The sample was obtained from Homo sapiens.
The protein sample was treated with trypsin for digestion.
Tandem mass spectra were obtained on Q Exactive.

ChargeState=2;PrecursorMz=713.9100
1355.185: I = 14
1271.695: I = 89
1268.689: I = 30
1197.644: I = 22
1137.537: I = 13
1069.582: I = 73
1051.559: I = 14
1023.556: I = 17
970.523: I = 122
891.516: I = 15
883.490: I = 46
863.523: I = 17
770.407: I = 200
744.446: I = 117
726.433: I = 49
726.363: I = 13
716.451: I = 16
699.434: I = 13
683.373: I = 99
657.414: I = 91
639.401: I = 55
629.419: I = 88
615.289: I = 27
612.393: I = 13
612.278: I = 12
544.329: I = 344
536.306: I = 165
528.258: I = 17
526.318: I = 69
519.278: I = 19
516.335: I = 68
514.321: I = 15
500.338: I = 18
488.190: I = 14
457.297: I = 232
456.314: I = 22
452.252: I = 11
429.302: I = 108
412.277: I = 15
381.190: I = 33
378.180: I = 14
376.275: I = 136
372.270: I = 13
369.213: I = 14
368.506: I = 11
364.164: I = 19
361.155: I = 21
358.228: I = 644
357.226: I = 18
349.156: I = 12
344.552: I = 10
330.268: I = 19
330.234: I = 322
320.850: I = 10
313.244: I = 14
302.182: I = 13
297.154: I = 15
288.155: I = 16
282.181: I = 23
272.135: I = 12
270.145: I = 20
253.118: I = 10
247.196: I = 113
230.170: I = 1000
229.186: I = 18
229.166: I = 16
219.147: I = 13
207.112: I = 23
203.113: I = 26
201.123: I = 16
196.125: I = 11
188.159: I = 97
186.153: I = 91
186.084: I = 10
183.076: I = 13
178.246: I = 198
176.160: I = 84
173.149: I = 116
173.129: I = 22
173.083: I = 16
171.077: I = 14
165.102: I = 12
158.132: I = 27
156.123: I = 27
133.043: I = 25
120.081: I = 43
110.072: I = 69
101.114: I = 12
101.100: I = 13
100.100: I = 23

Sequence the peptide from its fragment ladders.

The precursor ion at m/z 713.9100 carries charge 2+, so its neutral mass is 1425.805 Da.

The y series is read from the C-terminus and starts from water plus a proton (19.018):
y1 376.275: +357.257 = K(+229.16)
y2 536.306: +160.031 = C(+57.02)
y3 683.373: +147.067 = F
y4 770.407: +87.034 = S
y5 883.490: +113.083 = L/I
y6 970.523: +87.033 = S
y7 1069.582: +99.059 = V
Taking the last y ion from MH+ leaves 357.23 = Q with the terminal +229.16

b ions read from the N-terminal end; the starting point is a proton (1.007):
b1 358.228: +357.221 = Q with the terminal +229.16
b2 457.297: +99.069 = V
b3 544.329: +87.032 = S
b4 657.414: +113.085 = L/I
b5 744.446: +87.032 = S
b6 891.516: +147.070 = F
(MH+ - H2O) less the final b ion: 517.29 = a gap that fits C(+57.02) + K(+229.16) (order open)

The assignment is [TMT6plex]-QVSISFC[Carbamidomethyl]K[TMT6plex], and calculation gives its mass as 1425.806 Da. Caveat: nothing in these steps tells L from I.

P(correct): 99%
Fragment ions:
tag ion: 230.170
b1: 358.228
b3: 544.329
a1: 330.234
b2: 457.297
y4: 770.407
y2: 536.306
y1: 376.275
y6: 970.523
b5: 744.446
a2: 429.302
y3: 683.373
b4: 657.414
a4: 629.419
y7: 1069.582
b3-H2O: 526.318
a3: 516.335
b4-H2O: 639.401
b5-H2O: 726.433
y5: 883.490
Imm-F: 120.081
Imm-C(cam): 133.043
internal SI-CO: 173.129
internal SIS-H2O: 270.145
y2-NH3: 519.278
a6: 863.523
internal SI: 201.123
internal SIS: 288.155
a5: 716.451
b6: 891.516